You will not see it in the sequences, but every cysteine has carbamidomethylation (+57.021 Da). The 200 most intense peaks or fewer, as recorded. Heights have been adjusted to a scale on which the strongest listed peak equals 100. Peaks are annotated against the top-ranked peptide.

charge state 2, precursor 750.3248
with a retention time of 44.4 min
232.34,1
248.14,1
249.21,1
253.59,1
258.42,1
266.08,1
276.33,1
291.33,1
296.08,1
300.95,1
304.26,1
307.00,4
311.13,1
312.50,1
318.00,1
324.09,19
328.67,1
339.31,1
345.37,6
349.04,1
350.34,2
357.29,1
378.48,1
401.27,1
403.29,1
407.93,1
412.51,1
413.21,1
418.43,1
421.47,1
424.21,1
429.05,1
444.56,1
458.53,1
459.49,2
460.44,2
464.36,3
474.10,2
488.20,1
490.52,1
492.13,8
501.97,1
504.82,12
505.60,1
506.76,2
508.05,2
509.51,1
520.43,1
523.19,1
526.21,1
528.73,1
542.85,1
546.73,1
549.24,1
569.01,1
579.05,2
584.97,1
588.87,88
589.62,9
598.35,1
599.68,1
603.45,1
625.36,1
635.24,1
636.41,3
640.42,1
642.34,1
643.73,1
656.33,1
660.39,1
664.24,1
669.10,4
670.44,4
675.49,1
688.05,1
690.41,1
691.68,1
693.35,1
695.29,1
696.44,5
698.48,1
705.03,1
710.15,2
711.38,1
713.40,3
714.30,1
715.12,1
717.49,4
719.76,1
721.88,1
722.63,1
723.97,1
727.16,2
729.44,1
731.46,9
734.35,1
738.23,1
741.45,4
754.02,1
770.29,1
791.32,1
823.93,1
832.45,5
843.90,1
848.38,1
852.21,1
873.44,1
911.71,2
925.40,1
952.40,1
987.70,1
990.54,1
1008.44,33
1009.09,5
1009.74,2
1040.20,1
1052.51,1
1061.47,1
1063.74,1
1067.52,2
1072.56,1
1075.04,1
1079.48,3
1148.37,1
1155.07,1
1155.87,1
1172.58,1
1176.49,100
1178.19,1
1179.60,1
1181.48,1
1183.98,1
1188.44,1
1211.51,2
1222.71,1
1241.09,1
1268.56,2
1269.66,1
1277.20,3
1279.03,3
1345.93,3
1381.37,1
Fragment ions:
* 1176.49 = y10
* 588.87 = y10²⁺
* 1008.44 = y8
* 324.09 = b2
* 504.82 = y8²⁺
* 731.46 = y6-NH3
* 492.13 = b4
* 345.37 = y3
* 741.45 = prec-H2O²⁺
* 669.10 = y11²⁺
* 464.36 = a4
* 1079.48 = y9
* 460.44 = y4
Leading candidate: YCPAPYCQDIGR (99%)
Mods: only the fixed ones | Elemental formula: C64H94N18O20S2 | Error: +1.2 ppm | Bond coverage: 6 of 11 | From protein: Spider venom protein (NPIL_327891, A0A8X6UUP1) | Position in protein: 49-60 | Protein's organism: Nephila pilipes | Neutral mass: 1498.635 Da

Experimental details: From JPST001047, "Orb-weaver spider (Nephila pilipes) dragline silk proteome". The biological material was derived from Nephila pilipes. Recorded for this sample: material: dragline silk. The enzyme used for digestion was trypsin. The mass spectrometer was LTQ Orbitrap. The fragment scans are low resolution (about ±0.5 m/z).